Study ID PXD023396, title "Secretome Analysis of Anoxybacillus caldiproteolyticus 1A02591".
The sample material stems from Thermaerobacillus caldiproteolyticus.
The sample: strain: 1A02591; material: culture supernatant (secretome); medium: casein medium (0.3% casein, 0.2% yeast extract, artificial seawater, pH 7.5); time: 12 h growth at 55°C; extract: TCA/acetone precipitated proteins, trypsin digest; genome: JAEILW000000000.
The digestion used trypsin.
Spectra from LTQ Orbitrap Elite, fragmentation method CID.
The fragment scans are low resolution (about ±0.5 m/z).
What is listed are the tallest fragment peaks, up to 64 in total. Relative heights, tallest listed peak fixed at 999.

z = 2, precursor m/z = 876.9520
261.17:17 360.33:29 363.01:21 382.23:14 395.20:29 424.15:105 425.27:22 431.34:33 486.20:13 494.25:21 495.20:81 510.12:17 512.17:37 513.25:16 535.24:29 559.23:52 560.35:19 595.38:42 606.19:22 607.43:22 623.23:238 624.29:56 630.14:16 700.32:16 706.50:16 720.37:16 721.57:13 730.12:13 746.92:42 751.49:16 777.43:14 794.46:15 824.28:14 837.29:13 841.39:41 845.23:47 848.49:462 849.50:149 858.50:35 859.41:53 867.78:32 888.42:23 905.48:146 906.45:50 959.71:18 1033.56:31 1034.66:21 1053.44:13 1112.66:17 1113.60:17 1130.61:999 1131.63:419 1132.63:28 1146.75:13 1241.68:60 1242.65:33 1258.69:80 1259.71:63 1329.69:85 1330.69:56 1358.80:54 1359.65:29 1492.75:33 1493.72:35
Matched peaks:
y3 +TFK: 395.20
y4 +V: 494.25
y8: 848.49
y10 +GQ: 1033.56
y11 +P: 1130.61
y12 +Q: 1258.69
y13 +A: 1329.69
y14 +Y: 1492.75
y14 2+: 746.92
b2 +M[+15.9949]I: 261.17
b3 +Y: 424.15
b4 +A: 495.20
b5 +Q: 623.23
b6 +P: 720.37
b8 +GQ: 905.48
b13: 1358.80
b5-NH3: 606.19
b8-NH3: 888.42
a5: 595.38
b3 isotope: 425.27
b5 isotope: 624.29
y8 isotope: 849.50
b8 isotope: 906.45
y10 isotope: 1034.66
y11 isotope: 1131.63
b13 isotope: 1359.65
y14 isotope: 1493.72
Best hit: M[+15.9949]IYAQPGQPGSLVTFK
Estimated probability: 99%
Mods: oxidation on M1
Elemental formula: C80H125N19O23S
Calculated mass: 1751.8916 Da
Matched intensity: 77%
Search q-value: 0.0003
Measured neutral mass: 1751.889 Da